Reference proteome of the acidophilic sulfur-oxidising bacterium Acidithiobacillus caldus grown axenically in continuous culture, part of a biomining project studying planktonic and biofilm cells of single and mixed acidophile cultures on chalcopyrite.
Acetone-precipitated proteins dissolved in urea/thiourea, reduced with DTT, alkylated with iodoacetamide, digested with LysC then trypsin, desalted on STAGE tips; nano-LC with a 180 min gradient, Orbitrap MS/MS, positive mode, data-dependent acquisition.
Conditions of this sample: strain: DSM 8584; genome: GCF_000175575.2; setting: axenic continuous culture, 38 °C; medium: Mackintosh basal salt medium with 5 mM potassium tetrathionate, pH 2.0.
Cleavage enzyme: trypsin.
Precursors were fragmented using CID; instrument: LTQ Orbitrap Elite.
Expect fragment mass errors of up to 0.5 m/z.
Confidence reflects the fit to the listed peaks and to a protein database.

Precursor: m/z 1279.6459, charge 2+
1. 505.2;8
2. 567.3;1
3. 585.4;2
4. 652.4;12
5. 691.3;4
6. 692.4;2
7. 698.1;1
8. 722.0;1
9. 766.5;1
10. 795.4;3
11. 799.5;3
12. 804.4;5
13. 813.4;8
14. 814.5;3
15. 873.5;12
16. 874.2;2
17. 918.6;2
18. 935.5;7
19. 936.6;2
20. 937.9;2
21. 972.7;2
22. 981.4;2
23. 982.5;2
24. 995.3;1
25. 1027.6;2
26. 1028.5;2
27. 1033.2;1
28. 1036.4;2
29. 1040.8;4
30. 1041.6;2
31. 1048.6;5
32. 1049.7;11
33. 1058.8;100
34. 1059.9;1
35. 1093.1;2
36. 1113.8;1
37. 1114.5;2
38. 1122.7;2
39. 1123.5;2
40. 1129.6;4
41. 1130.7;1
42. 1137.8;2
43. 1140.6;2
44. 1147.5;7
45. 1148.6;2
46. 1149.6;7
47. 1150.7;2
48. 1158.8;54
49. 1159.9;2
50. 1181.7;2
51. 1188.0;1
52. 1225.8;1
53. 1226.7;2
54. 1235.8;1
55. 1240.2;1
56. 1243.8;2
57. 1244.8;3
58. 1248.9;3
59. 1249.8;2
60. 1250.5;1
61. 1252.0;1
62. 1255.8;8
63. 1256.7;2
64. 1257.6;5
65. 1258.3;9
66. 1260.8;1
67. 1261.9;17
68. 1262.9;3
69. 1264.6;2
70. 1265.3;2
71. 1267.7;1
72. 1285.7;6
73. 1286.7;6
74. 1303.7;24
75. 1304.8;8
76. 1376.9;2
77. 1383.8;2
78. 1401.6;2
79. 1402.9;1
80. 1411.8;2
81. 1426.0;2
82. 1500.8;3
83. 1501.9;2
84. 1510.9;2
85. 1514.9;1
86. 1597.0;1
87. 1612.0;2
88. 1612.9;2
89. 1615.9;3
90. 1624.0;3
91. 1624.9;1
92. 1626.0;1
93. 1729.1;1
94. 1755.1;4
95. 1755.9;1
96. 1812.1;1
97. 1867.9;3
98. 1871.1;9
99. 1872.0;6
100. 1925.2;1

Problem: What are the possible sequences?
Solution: IEAEPGSELTLDRVLMLGEGSDAR (0.99)

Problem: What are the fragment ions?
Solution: [(1058.8, "y20(2+)"), (1158.8, "y22(2+)"), (1303.7, "y12"), (652.4, "y12(2+)"), (873.5, "y16(2+)"), (1049.7, "y20-H2O(2+)"), (813.4, "b8"), (1304.8, "y12 isotope"), (505.2, "y5"), (1147.5, "y11"), (935.5, "y9"), (1286.7, "y12-NH3"), (1285.7, "y12-H2O"), (1048.6, "y10"), (804.4, "y8"), (691.3, "y7"), (1129.6, "y11-H2O"), (814.5, "b8 isotope"), (1624.0, "b15"), (1867.9, "b17"), (795.4, "b8-H2O"), (1148.6, "y11 isotope"), (936.6, "y9 isotope"), (1411.8, "b13"), (1401.6, "y13-NH3"), (1140.6, "b11"), (981.4, "y18(2+)"), (692.4, "y7 isotope"), (1130.7, "y11-H2O isotope"), (1624.9, "b15 isotope")]